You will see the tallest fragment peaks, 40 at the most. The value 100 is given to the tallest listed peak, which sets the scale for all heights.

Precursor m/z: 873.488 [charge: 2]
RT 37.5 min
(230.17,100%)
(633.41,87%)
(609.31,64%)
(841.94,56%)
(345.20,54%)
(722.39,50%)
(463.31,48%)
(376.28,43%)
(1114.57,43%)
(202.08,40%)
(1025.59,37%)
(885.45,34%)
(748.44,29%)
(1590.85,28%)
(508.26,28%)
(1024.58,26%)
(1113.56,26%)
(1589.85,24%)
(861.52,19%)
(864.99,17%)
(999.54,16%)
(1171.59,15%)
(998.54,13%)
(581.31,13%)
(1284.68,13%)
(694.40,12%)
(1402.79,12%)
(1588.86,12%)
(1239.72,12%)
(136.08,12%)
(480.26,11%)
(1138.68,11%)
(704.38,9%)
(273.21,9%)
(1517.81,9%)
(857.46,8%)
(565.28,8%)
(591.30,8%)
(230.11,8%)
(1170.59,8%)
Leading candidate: [+229.1629]-DYTIYIDGISK[+229.1629]
Assignment confidence: 0.99
Mods: a TMT 6/10/11-plex tag on the N-terminus and a TMT 6/10/11-plex tag on K11
Monoisotopic mass: 1744.9653 Da
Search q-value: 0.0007
Source protein: Aminotransferase class I/II-fold pyridoxal phosphate-dependent enzyme (EU348_11375, A0A411DN26)
Stretches of unproven order: none
What each peak is:
136.08 imm Y
230.17 cleaved tag
345.20 b1
376.28 y1
463.31 y2
480.26 a2
508.26 b2
581.31 a3
591.30 b3-18
609.31 b3
633.41 y4
694.40 a4
704.38 b4-18
722.39 b4
748.44 y5
857.46 a5
861.52 y6
885.45 b5
998.54 b6
999.54 b6 M+1
1024.58 y7
1113.56 b7
1170.59 b8

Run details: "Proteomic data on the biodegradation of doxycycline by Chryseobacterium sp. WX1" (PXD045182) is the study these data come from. The sample material stems from Chryseobacterium sp. P567. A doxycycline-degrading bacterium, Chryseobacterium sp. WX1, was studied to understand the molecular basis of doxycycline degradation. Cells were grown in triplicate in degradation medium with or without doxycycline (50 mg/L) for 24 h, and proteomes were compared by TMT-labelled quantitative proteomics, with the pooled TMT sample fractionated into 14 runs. Experimental condition: strain: WX1; material: cells; time: 24 h; medium: doxycycline degradation medium. The proteins were cleaved with trypsin. Peptides were fragmented with HCD and the spectra were recorded on Orbitrap Exploris 480.